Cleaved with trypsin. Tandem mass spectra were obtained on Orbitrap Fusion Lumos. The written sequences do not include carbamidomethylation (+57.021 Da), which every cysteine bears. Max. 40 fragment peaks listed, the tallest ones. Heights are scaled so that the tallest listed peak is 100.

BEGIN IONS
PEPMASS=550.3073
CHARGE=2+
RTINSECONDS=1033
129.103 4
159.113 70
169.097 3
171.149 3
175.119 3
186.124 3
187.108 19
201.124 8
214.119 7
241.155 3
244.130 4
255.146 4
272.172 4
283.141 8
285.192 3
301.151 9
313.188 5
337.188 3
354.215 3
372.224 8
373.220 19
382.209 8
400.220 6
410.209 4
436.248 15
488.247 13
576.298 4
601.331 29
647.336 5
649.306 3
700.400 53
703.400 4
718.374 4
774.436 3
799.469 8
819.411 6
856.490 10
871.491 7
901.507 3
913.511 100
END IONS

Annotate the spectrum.
y1 +R = 175.12 | y2 +P = 272.17 | y3 +T = 373.22 | y4 +D = 488.25 | y5 +I = 601.33 | y6 +V = 700.40 | y7 +V = 799.47 | y8 +G = 856.49 | y9 +G = 913.51 | b2 +SV = 187.11 | b3 +G = 244.13 | b4 +G = 301.15 | b5 +V = 400.22 | y2-NH3 = 255.15 | b2-H2O = 169.10 | b4-H2O = 283.14 | b5-H2O = 382.21 | a2 = 159.11 | a5 = 372.22 | internal VGG = 214.12 | internal VGGV = 313.19

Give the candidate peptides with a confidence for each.
  SVGGVVIDTPR (near certain, 99%)

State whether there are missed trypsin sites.
No missed cleavages.

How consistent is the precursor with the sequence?
The mass error is -3.0 ppm, as the calculated m/z is 550.3089.

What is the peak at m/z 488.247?
That peak, m/z 488.247, is y4: the last 4 residues (DTPR), charge 1+.

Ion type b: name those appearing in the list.
b2, b3, b4 and b5.